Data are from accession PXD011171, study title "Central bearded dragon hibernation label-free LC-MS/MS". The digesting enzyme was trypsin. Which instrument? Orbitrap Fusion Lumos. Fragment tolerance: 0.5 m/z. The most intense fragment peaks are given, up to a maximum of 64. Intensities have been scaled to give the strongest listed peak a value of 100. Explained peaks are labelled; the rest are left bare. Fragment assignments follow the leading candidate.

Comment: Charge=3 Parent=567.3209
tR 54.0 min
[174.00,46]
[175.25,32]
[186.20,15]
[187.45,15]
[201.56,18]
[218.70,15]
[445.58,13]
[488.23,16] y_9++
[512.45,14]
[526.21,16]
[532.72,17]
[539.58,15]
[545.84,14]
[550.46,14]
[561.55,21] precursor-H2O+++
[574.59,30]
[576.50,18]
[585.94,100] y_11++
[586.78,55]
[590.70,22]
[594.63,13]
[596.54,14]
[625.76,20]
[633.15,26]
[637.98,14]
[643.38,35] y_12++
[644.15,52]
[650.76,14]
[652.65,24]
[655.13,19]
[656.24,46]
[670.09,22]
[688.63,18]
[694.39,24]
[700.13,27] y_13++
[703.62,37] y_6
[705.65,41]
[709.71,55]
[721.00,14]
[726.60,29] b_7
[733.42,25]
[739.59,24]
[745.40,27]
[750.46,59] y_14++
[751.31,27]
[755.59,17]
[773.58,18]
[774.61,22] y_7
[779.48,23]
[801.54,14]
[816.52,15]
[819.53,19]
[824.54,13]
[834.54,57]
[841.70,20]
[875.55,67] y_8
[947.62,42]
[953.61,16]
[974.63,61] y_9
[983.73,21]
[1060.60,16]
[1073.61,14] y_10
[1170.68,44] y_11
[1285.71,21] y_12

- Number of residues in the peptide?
  It has 16 residues.

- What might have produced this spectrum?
  SLTLDPVVTAKDIEAK
Assignment confidence: 99%

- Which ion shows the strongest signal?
  m/z 585.94 represents y_11++, namely the last 11 residues (PVVTAKDIEAK), charge 2+.